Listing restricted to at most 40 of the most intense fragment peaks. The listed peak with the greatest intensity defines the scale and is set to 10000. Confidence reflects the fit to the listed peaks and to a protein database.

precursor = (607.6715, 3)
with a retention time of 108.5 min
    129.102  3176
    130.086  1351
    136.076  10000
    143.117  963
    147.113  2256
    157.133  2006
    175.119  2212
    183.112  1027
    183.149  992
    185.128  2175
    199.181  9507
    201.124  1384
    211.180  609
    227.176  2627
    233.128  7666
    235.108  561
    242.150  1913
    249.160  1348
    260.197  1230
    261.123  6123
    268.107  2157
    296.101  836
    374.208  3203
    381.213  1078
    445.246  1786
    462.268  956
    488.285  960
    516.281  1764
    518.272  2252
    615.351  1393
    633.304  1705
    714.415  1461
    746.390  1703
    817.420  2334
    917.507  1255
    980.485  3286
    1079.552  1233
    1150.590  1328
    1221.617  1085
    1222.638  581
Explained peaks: 147.11 -> y1 +K, 381.21 -> y3 +FS, 518.27 -> y4 +H, 633.30 -> y5 +D, 746.39 -> y6 +L, 817.42 -> y7 +A, 980.49 -> y8 +Y, 1079.55 -> y9 +V, 1150.59 -> y10 +A, 1221.62 -> y11 +A, 227.18 -> b2 +LL, 129.10 -> y1-H2O, 130.09 -> y1-NH3, 199.18 -> a2, 157.13 -> int LA-CO, 185.13 -> int LA, 233.13 -> int PY-CO, 235.11 -> int YA, 242.15 -> int AAV, 261.12 -> int PY, 374.21 -> int LPY, 445.25 -> int PYLA, 516.28 -> int PYLAA, 615.35 -> int PYLAAV, 136.08 -> imm Y
Rank 1: LLPYLAAVYALDHFSK
Est. probability: 0.99
Mods: none
Elemental formula: C89H133N19O22
Calculated mass: 1819.9873 Da
Error: +3.0 ppm
Explained intensity: 80%
Backbone bonds with an ion: 11 of 15
From protein: Peroxisomal acyl-coenzyme A oxidase 3 (ACOX3, O15254)
Protein positions: 356-371
Taxon: Homo sapiens
Stretches of unproven order: P3-L5, F14-S15

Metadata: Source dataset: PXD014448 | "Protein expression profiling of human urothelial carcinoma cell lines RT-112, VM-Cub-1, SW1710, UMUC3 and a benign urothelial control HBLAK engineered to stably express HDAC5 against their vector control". Taxonomy: Homo sapiens. Proteins were cut into peptides with trypsin. The instrument in this experiment was Q Exactive; ions were fragmented by HCD.